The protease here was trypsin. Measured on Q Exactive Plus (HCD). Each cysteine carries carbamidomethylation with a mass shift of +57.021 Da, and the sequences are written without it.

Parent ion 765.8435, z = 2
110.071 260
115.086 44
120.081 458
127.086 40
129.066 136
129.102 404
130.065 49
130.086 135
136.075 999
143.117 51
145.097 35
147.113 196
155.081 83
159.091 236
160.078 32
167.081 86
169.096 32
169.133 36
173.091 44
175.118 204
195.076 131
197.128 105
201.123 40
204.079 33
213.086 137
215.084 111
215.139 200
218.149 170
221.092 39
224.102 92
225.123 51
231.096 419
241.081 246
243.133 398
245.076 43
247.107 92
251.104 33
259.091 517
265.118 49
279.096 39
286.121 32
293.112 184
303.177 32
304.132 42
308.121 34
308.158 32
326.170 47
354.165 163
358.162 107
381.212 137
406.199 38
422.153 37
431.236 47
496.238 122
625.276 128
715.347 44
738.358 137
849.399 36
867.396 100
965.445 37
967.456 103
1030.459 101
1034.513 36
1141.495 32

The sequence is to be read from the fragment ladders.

At charge 2+, a precursor m/z of 765.8435 gives a neutral mass of 1529.672 Da.

The y ions, taken from the C-terminus, build up from water plus a proton (19.018):
y1 147.113: +128.095 = K
y2 218.149: +71.036 = A
y3 381.212: +163.063 = Y
y4 496.238: +115.026 = D
y5 625.276: +129.038 = E
y6 738.358: +113.082 = L/I
y7 867.396: +129.038 = E
y8 1030.459: +163.063 = Y
Between the last y ion and the whole peptide (MH+): 500.22 = unidentified residues

These steps get as far as <gap 500.22>YELEDYAK, leaving the gaps open. L is written for L/I.

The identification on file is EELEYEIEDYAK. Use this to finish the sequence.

500.22: EELE, 500.212 by calculation
Its calculated mass is 1529.677 Da, and the precursor gives 1529.672.

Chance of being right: 99%
Fragment assignments:
* 129.102 = y1-H2O+
* 130.086 = y1-NH3+
* 136.075 = immonium Y
* 147.113 = y1+
* 201.123 = y2-NH3+
* 215.139 = int(EL-CO)
* 218.149 = y2+
* 225.123 = int(EL-H2O)
* 231.096 = a2+
* 241.081 = b2-H2O+
* 243.133 = int(EL)
* 245.076 = int(ED)
* 259.091 = b2+
* 265.118 = int(EY-CO)
* 279.096 = int(DY)
* 293.112 = int(EY)
* 354.165 = b3-H2O+
* 358.162 = int(IED)
* 381.212 = y3+
* 422.153 = int(EYE)
* 496.238 = y4+
* 625.276 = y5+
* 738.358 = y6+
* 849.399 = y7-H2O+
* 867.396 = y7+
* 1030.459 = y8+
* 1141.495 = y9-H2O+